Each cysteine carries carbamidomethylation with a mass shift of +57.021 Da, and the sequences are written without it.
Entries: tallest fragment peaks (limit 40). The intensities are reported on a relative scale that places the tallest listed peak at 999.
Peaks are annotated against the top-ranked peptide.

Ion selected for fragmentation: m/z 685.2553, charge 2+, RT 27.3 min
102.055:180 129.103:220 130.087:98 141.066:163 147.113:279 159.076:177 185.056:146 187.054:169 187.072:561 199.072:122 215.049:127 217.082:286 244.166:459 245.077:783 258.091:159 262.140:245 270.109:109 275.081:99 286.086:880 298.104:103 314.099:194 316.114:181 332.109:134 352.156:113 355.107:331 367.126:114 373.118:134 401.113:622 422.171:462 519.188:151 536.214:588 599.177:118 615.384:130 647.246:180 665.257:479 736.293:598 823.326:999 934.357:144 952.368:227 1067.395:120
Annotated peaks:
ion	m/z
y1 +K	147.113
y2 +D	262.140
y3 +C	422.171
y4 +N	536.214
y5 +E	665.257
y6 +A	736.293
y7 +S	823.326
y8 +E	952.368
y9 +D	1067.395
y1-H2O	129.103
y1-NH3	130.087
y4-NH3	519.188
y5-H2O	647.246
y8-H2O	934.357
internal SA-H2O	141.066
internal SA	159.076
internal AD	187.072
internal ES-H2O	199.072
internal ES	217.082
internal DE	245.077
internal NC	275.081
internal ADE-H2O	298.104
internal DES-H2O	314.099
internal ADE	316.114
internal DES	332.109
immonium E	102.055
Leading candidate: CAADESAENCDK - 99%
Precursor error: +2.8 ppm
Intensity explained: 68%
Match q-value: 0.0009
Source protein: Albumin (ALB, P35747)
Protein's organism: Equus caballus
Observed mass: 1368.496 Da
Residues the ladder does not order: C1-A3

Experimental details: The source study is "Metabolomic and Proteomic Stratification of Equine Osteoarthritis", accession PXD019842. Sample: Equus caballus. Recorded for this sample: material: synovial fluid; extract: ProteoMiner depleted. The proteins underwent trypsin digestion. Instrument for these spectra: Q Exactive.